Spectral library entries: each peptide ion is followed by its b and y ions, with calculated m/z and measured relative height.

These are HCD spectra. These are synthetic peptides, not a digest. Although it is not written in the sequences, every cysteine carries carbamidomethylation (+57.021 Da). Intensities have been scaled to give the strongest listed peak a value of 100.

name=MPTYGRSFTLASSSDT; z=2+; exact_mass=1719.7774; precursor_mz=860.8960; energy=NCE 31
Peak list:
* 120.066	73 y1
* 229.101	50 b2
* 235.092	100 y2
* 322.124	35 y3
* 330.148	94 b3
* 409.157	18 y4
* 470.721	11 b8++
* 496.189	18 y5
* 521.245	44 b9++
* 567.226	13 y6
* 577.787	29 b10++
* 613.305	19 b11++
* 706.334	38 b6
* 793.366	18 b7
* 795.376	19 y15++

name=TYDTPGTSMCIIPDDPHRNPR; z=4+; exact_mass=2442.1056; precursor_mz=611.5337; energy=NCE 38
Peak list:
* 175.119	7 y1
* 265.118	4 b2
* 272.172	5 y2
* 340.191	1 y5++
* 368.516	1 y9+++
* 380.145	5 b3
* 386.215	3 y3
* 388.717	100 y6++
* 446.231	14 y7++
* 481.193	4 b4
* 503.744	3 y8++
* 552.271	34 y9++
* 608.813	15 y10++
* 665.355	15 y11++
* 745.370	13 y12++
* 776.427	9 y6
* 810.890	3 y13++
* 823.347	1 b8
* 854.406	2 y14++
* 891.454	1 y7
* 933.441	3 y16++

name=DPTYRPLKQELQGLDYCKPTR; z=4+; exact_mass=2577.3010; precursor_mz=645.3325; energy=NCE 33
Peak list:
* 175.119	13 y1
* 187.113	3 y3++
* 213.087	17 b2
* 251.161	4 y4++
* 276.167	4 y2
* 314.135	12 b3
* 317.153	1 b5++
* 331.176	13 y5++
* 365.680	1 b6++
* 367.201	1 b9+++
* 373.219	100 y3
* 412.708	41 y6++
* 413.205	20 y10+++
* 422.222	1 b7++
* 450.899	1 y11+++
* 470.221	11 y7++
* 477.198	1 b4
* 486.269	2 b8++
* 501.314	34 y4
* 526.763	3 y8++
* 547.298	2 b14+++
* 550.298	7 b9++
* 555.274	28 y9++
* 579.298	4 y14+++
* 585.641	1 b15+++
* 614.820	6 b10++
* 619.303	16 y10++
* 633.299	8 b5
* 649.344	3 y16+++
* 661.345	26 y5
* 671.362	3 b11++
* 675.845	17 y11++
* 701.377	4 y17+++
* 735.391	2 b12++
* 740.367	11 y12++
* 755.732	11 y18+++
* 763.902	3 b13++
* 789.414	23 y19+++
* 804.396	5 y13++
* 820.444	12 b14++
* 821.765	1 y20+++
* 824.408	14 y6
* 843.436	6 b7
* 868.443	2 y14++
* 877.957	9 b15++
* 939.435	16 y7
* 959.489	1 b16++
* 971.531	8 b8
* 973.512	3 y16++
* 1052.519	2 y8
* 1109.541	13 y9
* 1237.599	4 y10
* 1350.683	2 y11

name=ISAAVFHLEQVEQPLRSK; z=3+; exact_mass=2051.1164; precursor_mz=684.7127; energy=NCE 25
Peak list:
* 147.113	1 y1
* 201.123	31 b2
* 234.145	1 y2
* 272.160	8 b3
* 300.695	6 y5++
* 343.198	14 b4
* 364.724	4 y6++
* 390.246	2 y3
* 420.242	2 b8++
* 429.246	5 y7++
* 442.266	8 b5
* 478.780	4 y8++
* 484.764	1 b9++
* 503.330	1 y4
* 542.809	4 y9++
* 548.793	13 b10++
* 589.334	3 b6
* 598.327	5 b11++
* 600.383	44 y5
* 607.330	4 y10++
* 662.848	9 b12++
* 663.872	8 y11++
* 726.393	6 b7
* 726.878	5 b13++
* 728.441	18 y6
* 732.402	27 y12++
* 805.936	62 y13++
* 831.946	1 b15++
* 839.477	3 b8
* 855.470	39 y14++
* 857.484	13 y7
* 890.989	39 y15++
* 909.997	1 b16++
* 926.507	90 y16++
* 953.513	3 b17++
* 956.552	4 y8
* 968.520	6 b9
* 970.023	100 y17++
* 1084.611	2 y9
* 1096.579	7 b10
* 1195.647	5 b11
* 1213.654	3 y10
* 1324.690	5 b12
* 1326.738	2 y11
* 1452.748	2 b13

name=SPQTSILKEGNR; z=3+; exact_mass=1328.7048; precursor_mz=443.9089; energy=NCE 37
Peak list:
* 175.119	17 y1
* 185.092	16 b2
* 289.162	2 y2
* 302.164	16 y5++
* 313.151	2 b3
* 346.183	51 y3
* 358.706	9 y6++
* 414.198	14 b4
* 415.248	8 y7++
* 458.764	8 y8++
* 475.226	100 y4
* 501.230	2 b5
* 509.288	22 y9++
* 573.317	8 y10++
* 603.321	85 y5
* 614.314	1 b6
* 621.844	1 y11++
* 716.405	53 y6
* 829.489	12 y7
* 916.521	20 y8
* 1017.569	10 y9
* 1145.627	1 y10

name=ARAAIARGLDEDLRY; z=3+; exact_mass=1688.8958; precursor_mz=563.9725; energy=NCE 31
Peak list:
* 182.081	5 y1
* 228.146	2 b2
* 299.183	1 b3
* 338.182	1 y2
* 355.725	4 b7++
* 370.220	1 b4
* 384.235	1 b8++
* 440.777	1 b9++
* 451.266	46 y3
* 483.304	2 b5
* 498.291	19 b10++
* 554.341	1 b6
* 562.812	4 b11++
* 566.293	2 y4
* 568.788	1 y9++
* 604.307	1 y10++
* 620.326	100 b12++
* 660.849	1 y11++
* 676.868	3 b13++
* 695.336	5 y5
* 696.367	3 y12++
* 731.886	10 y13++
* 810.363	3 y6
* 923.447	1 y7
* 980.468	2 y8

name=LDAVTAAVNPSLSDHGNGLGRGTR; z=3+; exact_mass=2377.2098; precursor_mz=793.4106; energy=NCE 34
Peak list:
* 175.119	18 y1
* 229.118	100 b2
* 300.155	74 b3
* 333.188	8 y3
* 399.224	5 b4
* 512.773	98 y10++
* 670.345	6 y13++
* 713.861	4 y14++
* 762.387	46 y15++
* 819.409	30 y16++
* 860.418	7 b18++
* 868.943	34 y17++
* 887.481	4 y9
* 904.462	43 y18++
* 939.980	39 y19++
* 990.504	83 y20++
* 1024.540	49 y10
* 1040.038	8 y21++
* 1075.557	11 y22++
* 1133.070	5 y23++
* 1523.767	4 y15
* 1637.810	3 y16

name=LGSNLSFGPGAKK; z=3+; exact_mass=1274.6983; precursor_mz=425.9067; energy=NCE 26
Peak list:
* 147.113	7 y1
* 171.113	13 b2
* 250.663	14 y5++
* 258.145	2 b3
* 275.208	4 y2
* 279.174	13 y6++
* 346.245	1 y3
* 352.708	7 y7++
* 372.188	9 b4
* 396.224	8 y8++
* 403.266	6 y4
* 452.766	7 y9++
* 485.272	8 b5
* 500.319	21 y5
* 509.788	9 y10++
* 553.304	30 y11++
* 557.341	29 y6
* 565.304	1 b12++
* 572.304	6 b6
* 581.814	100 y12++
* 704.409	20 y7
* 791.441	19 y8
* 904.525	4 y9

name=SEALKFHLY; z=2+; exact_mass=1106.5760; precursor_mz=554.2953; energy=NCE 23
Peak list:
* 182.081	7 y1
* 217.082	36 b2
* 288.119	31 b3
* 295.165	28 y2
* 401.203	11 b4
* 407.216	38 b7++
* 410.739	2 y6++
* 432.224	6 y3
* 446.258	44 y7++
* 463.758	100 b8++
* 510.779	7 y8++
* 529.298	2 b5
* 579.293	16 y4
* 676.366	4 b6
* 707.388	23 y5
* 813.425	49 b7
* 820.472	16 y6
* 891.509	35 y7
* 926.509	5 b8